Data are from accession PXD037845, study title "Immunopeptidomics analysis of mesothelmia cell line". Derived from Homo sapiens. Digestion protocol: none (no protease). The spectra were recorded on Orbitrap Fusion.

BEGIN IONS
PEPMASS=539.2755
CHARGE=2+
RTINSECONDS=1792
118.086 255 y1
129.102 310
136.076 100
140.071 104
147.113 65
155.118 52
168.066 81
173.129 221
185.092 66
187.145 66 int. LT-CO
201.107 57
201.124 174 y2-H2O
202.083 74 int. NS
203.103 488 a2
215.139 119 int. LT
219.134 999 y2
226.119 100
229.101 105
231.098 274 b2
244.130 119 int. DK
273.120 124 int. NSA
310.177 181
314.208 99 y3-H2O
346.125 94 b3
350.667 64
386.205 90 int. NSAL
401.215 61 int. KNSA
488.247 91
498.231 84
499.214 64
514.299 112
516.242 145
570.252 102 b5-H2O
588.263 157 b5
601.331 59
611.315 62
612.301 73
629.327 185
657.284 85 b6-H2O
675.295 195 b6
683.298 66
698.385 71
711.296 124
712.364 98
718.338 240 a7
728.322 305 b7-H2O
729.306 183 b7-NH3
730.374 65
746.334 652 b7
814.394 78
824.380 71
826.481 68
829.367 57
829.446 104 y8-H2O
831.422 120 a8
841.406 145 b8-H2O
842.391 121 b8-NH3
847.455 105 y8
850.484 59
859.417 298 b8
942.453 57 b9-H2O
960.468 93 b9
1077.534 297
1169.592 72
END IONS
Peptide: TEDKNSALTV, 0.99
Modified residues: none | Elemental formula: C44H76N12O19 | Calculated monoisotopic mass: 1076.5350 Da | Error: +1.4 ppm | Backbone bonds with an ion: 7 of 9 | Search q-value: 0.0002 | Observed mass: 1076.536 Da